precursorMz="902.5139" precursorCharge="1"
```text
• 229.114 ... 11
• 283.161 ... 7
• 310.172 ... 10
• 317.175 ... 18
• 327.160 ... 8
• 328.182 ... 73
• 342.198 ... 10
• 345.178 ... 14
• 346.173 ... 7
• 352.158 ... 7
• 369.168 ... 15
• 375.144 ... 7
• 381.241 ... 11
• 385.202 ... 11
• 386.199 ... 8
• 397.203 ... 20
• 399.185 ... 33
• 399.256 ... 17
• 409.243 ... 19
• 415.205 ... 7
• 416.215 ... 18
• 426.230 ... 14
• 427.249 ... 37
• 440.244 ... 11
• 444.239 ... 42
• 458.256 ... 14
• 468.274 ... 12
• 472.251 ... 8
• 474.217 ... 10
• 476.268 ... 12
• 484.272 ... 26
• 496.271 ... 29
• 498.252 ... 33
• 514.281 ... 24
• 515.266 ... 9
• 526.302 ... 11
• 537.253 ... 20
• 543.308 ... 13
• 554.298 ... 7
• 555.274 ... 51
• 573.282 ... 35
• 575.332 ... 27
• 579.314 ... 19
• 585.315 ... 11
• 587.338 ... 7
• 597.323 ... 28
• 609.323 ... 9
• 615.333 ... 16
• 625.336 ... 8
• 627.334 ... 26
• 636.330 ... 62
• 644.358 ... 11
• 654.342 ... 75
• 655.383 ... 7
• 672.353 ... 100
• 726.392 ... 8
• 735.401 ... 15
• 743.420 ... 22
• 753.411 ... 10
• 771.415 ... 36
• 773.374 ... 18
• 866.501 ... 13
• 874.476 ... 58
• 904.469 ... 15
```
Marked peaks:
  476.268 y5
  575.332 y6
  229.114 b2
  328.182 b3
  427.249 b4
  514.281 b5
  615.333 b6
  672.353 b7
  771.415 b8
  458.256 y5-H2O
  409.243 b4-H2O
  496.271 b5-H2O
  597.323 b6-H2O
  654.342 b7-H2O
  753.411 b8-H2O
  399.256 a4
  587.338 a6
  644.358 a7
  743.420 a8
  345.178 internal-VSTG
Top candidate: EVVVSTGVL
ID confidence: 99%
Modifications: none
Mass error: -6.0 ppm
Residues the ladder does not order: E1-V2

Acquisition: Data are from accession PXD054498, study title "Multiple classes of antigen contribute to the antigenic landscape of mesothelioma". Sample species: Homo sapiens. No protease was used to prepare these peptides. The peptides were measured on Bruker Daltonics timsTOF series.